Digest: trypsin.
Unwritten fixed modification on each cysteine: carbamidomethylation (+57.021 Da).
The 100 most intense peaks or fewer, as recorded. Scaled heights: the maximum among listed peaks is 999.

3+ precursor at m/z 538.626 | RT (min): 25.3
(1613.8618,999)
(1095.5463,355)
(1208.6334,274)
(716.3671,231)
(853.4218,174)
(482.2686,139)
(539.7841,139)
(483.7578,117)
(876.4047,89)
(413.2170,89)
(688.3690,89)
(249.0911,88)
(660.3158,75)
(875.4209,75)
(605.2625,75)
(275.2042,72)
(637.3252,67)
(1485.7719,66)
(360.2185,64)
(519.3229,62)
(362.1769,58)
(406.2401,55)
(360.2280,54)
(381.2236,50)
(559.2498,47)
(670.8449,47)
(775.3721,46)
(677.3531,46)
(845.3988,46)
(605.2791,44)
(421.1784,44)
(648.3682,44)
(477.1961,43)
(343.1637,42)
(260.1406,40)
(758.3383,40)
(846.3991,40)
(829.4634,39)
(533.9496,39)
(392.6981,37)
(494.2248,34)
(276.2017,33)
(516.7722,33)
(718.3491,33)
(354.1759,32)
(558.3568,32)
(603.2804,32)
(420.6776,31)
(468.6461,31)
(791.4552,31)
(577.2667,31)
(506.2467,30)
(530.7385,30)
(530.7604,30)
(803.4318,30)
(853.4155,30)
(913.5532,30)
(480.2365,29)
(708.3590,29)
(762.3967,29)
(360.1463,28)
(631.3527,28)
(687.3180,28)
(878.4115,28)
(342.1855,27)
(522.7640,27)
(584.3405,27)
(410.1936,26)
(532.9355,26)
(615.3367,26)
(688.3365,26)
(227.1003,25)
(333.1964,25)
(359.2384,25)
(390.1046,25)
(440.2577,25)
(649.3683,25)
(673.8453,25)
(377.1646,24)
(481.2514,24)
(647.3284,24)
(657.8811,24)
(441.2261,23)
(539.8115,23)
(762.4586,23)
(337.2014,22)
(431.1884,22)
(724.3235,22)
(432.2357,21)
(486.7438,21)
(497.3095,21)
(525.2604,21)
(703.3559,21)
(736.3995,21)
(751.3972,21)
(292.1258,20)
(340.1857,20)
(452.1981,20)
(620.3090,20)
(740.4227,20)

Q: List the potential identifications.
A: IRPDYAHIELMKK (confidence 0.99)

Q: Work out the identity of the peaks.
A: y2 (275.2042), y6++ (381.2236), y3 (406.2401), b4 (482.2686), b8++ (483.7578), y4 (519.3229), y5-NH3 (631.3527), y5 (648.3682), y5 M+1 (649.3683), a6 (688.3690), b6 (716.3671), b7 (853.4218), b9 (1095.5463), b10 (1208.6334), p (1613.8618)

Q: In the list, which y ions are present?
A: y2, y3, y4, y5 and y6.

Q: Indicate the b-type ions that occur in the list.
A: b4, b6, b7, b8, b9 and b10.

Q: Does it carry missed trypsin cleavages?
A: Missed cleavage count: 1; located after K12.